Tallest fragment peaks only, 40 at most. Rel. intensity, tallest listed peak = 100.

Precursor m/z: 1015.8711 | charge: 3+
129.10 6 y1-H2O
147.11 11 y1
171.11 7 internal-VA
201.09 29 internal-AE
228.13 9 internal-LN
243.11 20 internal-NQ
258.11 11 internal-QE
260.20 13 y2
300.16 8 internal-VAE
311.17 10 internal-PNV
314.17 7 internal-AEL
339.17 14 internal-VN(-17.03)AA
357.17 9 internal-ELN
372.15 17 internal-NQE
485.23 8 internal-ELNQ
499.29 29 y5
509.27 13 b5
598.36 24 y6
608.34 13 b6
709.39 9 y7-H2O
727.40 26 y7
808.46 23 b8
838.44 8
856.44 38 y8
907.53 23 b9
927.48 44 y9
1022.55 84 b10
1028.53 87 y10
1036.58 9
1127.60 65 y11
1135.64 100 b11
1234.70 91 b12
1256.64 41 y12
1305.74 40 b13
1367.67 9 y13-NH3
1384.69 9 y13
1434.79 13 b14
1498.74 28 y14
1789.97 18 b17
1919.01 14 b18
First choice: VPTPNVSLVDLVAELNQEVTAEEVN(-17.03)AALK
Estimated probability: 70%
Other candidates: something else (prob. 30%)

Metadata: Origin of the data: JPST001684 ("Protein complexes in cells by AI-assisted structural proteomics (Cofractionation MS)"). The sample is from Bacillus subtilis subsp. subtilis str. 168. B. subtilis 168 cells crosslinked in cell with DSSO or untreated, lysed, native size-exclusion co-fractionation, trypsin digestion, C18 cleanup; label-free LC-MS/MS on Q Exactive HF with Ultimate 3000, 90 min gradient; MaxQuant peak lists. Sample details: strain: 168. Cleaved with trypsin.